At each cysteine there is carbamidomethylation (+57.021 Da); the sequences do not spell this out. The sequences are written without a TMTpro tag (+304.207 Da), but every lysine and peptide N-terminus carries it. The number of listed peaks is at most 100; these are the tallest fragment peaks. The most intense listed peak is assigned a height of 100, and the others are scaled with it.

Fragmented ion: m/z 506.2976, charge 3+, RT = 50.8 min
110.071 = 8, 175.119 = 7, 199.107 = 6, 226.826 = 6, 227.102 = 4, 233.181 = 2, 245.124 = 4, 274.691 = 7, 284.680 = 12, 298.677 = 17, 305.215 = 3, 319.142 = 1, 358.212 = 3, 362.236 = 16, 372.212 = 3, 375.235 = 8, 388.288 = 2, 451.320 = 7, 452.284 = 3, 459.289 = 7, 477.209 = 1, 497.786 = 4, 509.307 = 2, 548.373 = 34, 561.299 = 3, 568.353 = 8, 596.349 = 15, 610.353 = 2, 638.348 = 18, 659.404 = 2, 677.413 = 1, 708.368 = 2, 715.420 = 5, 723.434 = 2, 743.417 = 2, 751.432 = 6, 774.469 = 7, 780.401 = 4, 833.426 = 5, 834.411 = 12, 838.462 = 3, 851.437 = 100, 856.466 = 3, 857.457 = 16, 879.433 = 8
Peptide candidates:
1) GPHFPEPK - confident, 99%
Modifications: only the fixed ones; Elemental formula: C59[13C]14H111N13[15N]4O17; Theoretical neutral mass: 1515.8695 Da; Precursor error: +1.0 ppm; Share of listed intensity explained: 36%; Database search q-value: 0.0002; From protein: Orotate phosphoribosyltransferase (pyrE, Q6MP84); Protein's organism: Bdellovibrio bacteriovorus; Order not shown by the fragments: none
Labelled peaks:
m/z 548.373: y2
m/z 298.677: b3++
m/z 362.236: b1
m/z 596.349: b3
m/z 110.071: imm H
m/z 568.353: a3
m/z 451.320: y1
m/z 459.289: b2
m/z 774.469: y4
m/z 274.691: y2++
m/z 715.420: a4
m/z 305.215: whole tag
m/z 372.212: b4++
m/z 659.404: y3-H2O
m/z 743.417: b4
m/z 677.413: y3

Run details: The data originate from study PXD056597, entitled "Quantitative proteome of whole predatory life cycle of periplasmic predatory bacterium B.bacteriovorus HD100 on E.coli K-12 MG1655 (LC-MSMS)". The sample originates from Bdellovibrio bacteriovorus HD100. The sample: strain: HD100 and K-12 MG1655; material: cell pellet; genotype: wild type; medium: Ca/HEPES buffer. Proteins were cut into peptides with trypsin. Recorded on Orbitrap Fusion Lumos.